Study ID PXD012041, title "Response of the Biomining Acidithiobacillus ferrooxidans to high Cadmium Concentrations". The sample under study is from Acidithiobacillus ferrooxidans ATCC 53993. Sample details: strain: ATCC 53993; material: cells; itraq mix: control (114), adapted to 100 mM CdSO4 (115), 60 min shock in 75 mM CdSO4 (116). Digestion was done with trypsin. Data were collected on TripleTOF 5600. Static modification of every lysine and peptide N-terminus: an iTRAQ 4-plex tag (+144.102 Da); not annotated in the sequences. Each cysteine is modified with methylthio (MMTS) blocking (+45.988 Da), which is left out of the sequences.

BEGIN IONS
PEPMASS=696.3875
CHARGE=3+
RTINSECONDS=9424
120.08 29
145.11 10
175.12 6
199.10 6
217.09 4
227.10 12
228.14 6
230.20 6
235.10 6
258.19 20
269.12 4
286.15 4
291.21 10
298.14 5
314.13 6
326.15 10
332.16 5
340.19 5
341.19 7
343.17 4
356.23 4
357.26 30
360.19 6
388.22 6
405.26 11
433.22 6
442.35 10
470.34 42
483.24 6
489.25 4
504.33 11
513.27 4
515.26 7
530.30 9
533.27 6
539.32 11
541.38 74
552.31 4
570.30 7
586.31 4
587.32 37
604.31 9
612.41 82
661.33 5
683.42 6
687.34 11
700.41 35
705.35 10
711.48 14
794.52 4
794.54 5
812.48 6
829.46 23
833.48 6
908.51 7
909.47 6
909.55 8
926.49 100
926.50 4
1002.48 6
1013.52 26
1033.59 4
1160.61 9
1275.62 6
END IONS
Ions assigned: {"175.12": "y1", "360.19": "y3", "530.30": "y5", "587.32": "y6", "700.41": "y7", "829.46": "y8", "926.50": "y9", "1013.52": "y10", "1160.61": "y11", "1275.62": "y12", "258.19": "b1", "357.26": "b2", "470.34": "b3", "541.38": "b4", "612.41": "b5", "711.48": "b6", "286.15": "y2-NH3", "343.17": "y3-NH3", "513.27": "y5-NH3", "570.30": "y6-NH3", "908.51": "y9-H2O", "909.47": "y9-NH3", "794.52": "b7-H2O", "909.55": "b8-H2O", "230.20": "a1", "442.35": "a3", "227.10": "int. PE", "235.10": "int. FS", "314.13": "int. SPE", "332.16": "int. FSP", "340.19": "int. PEL", "120.08": "immonium F", "145.11": "whole tag"}
Suggested sequence: IVLAAVTDFSPELGGIGQR
Est. probability: 99%
Precursor error: -6.6 ppm
Matched intensity: 65%
Cleavages seen: 16 of 18
Protein match: Oligoendopeptidase F (DN052_09705, A0A2W1KG32)
Protein's organism: Acidithiobacillus ferrooxidans
Observed mass: 2086.141 Da
Order not fixed by the main ion series: G15-I16, G17-Q18
Probably co-isolated: GETTATPAELMAFNGITVESIVNK/4 at m/z 696.12, with y1 291.21, y2 405.26, y3 504.33, b4 533.27, b5 604.31, b6 705.35, y6 833.48, b9 1002.48